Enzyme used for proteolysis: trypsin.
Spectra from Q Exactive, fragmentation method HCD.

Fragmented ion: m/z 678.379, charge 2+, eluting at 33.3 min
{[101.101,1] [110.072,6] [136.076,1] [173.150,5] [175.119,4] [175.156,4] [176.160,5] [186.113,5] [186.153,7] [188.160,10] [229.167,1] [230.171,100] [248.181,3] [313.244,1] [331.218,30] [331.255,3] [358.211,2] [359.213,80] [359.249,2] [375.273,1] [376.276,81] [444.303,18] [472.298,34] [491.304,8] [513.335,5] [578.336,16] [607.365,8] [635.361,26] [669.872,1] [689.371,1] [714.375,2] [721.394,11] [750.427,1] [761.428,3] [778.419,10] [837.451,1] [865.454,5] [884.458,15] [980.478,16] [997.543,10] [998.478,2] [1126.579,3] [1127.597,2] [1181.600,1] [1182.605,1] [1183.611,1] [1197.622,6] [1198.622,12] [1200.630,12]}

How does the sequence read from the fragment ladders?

The neutral mass is 1354.743 Da for the 2+ precursor at m/z 678.379.

y-ion series, C-terminus onward, starting at 19.018 (water plus a proton):
y1 376.276: +357.258 = K(+229.16)
y2 491.304: +115.028 = D
y3 578.336: +87.032 = S
y4 721.394: +143.058 = E(+14.02)
y5 884.458: +163.064 = Y
y6 997.543: +113.085 = L/I
MH+ minus the last y ion: 358.21 = E with the terminal +229.16

In the b series, reading runs from the N-terminus and begins at a proton (1.007):
b1 359.213: +358.206 = E with the terminal +229.16
b2 472.298: +113.085 = L/I
b3 635.361: +163.063 = Y
b4 778.419: +143.058 = E(+14.02)
b5 865.454: +87.035 = S
b6 980.478: +115.024 = D
Taking water and the last b ion from MH+ leaves 357.26 = K(+229.16)

The spectrum matches [+229.1629]-EIYE[+14.0157]SDK[+229.1629], whose calculated mass is 1354.739 Da. Telling L from I takes more than these masses.

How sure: 0.90
Identified fragments:
* 136.076 = Y immonium
* 230.171 = whole tag
* 331.218 = a1
* 359.213 = b1
* 359.249 = y1-NH3
* 376.276 = y1
* 444.303 = a2
* 472.298 = b2
* 491.304 = y2
* 578.336 = y3
* 607.365 = a3
* 635.361 = b3
* 721.394 = y4
* 750.427 = a4
* 778.419 = b4
* 837.451 = a5
* 865.454 = b5
* 884.458 = y5
* 980.478 = b6
* 997.543 = y6